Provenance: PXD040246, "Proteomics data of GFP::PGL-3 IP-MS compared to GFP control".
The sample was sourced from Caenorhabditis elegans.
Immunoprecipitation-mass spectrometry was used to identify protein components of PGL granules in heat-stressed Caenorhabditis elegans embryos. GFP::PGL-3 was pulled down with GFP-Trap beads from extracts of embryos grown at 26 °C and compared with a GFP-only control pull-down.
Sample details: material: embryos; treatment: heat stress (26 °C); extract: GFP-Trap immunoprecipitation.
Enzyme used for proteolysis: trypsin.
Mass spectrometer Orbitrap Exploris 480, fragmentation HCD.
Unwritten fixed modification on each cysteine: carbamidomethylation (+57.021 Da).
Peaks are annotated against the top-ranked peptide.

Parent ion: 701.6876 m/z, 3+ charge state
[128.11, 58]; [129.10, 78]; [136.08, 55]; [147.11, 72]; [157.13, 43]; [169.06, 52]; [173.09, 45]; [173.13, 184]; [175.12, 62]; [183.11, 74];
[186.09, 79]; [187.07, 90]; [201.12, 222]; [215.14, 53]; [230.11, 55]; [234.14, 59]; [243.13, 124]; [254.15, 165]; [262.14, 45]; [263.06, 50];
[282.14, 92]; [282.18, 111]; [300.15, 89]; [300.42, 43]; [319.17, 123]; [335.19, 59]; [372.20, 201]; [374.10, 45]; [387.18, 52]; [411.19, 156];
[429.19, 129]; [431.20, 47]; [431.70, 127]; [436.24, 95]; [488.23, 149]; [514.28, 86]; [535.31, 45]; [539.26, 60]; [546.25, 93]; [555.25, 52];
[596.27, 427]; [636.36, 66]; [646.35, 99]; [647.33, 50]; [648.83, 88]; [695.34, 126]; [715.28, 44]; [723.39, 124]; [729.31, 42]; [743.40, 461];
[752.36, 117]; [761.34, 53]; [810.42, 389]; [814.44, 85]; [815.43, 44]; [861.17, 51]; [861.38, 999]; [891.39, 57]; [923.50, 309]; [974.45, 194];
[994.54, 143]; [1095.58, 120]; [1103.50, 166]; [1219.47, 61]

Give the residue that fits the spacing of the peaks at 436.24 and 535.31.
A residue mass of 99.07, that of valine (V), matches the observed gap of 99.07.

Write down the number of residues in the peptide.
21 amino acid residues.

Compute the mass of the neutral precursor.
2102.041 Da [(m/z − 1.00728) × 3].

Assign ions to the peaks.
147.11 -> y1, 234.14 -> y2, 335.19 -> y3, 436.24 -> y4, 535.31 -> y5, 636.36 -> y6, 723.39 -> y7, 810.42 -> y8, 923.50 -> y9, 994.54 -> y10, 1095.58 -> y11, 201.12 -> b2, 387.18 -> b4, 129.10 -> y1-18, 183.11 -> b2-18, 254.15 -> b3-18, 761.34 -> b8-18, 173.13 -> a2, 136.08 -> immonium Y

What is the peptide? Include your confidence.
VTADGTYATQTALSSTVTTSK [very strong]